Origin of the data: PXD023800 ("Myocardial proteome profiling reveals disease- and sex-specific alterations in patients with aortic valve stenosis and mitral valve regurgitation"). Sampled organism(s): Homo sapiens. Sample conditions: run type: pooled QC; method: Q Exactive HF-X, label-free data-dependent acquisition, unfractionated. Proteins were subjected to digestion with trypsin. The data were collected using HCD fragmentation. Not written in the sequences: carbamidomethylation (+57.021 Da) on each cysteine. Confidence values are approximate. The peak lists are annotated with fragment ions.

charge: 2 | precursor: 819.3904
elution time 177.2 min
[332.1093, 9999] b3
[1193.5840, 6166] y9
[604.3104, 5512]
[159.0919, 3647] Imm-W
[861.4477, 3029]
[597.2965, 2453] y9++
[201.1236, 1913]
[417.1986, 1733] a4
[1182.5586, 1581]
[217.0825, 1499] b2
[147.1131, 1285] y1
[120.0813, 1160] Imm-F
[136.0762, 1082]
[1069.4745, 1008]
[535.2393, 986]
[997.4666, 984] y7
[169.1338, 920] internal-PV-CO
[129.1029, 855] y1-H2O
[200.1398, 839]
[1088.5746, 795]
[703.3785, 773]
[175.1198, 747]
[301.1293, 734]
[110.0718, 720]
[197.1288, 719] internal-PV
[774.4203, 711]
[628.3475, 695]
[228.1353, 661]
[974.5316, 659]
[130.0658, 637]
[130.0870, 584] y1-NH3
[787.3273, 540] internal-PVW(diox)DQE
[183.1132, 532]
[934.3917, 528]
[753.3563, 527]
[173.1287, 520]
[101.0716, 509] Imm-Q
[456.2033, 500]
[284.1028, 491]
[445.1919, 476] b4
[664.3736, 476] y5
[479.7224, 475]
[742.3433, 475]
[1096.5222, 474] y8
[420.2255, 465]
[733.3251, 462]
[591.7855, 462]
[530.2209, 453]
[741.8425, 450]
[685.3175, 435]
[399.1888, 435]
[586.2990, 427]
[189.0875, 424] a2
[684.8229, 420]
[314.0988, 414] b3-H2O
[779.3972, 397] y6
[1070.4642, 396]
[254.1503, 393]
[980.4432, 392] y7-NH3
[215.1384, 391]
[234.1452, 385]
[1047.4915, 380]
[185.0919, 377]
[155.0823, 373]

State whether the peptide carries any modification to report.
Yes, it is modified: dioxidation on W7.

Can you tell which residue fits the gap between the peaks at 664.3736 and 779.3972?
The gap is 115.0236, which matches aspartate (D), residue mass 115.0269.

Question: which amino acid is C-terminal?
Residue: lysine (K).

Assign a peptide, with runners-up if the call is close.
TDDIPVW(diox)DQEFLK
Est. probability: 90%

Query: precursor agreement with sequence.
The theoretical value, m/z 819.3883, yields a relative error of +2.6 ppm.

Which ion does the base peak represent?
m/z 332.1093 is identified as b3, representing the first 3 residues (TDD), charge 1+.